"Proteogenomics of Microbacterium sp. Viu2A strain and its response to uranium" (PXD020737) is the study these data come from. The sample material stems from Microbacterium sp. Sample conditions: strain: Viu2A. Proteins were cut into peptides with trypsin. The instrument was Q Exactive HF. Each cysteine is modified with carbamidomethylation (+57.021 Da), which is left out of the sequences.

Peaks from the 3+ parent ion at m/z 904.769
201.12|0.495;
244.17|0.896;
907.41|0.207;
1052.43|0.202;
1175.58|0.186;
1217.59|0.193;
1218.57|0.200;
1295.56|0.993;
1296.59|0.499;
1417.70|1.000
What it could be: {"SIGFEVQREELEPGAYNEQYEPK": "about even, 60%"}
Measured neutral mass: 2711.285 Da
Ions assigned:
* 201.12 = b2
* 244.17 = y2
* 907.41 = y7
* 1175.58 = b10
* 1417.70 = b12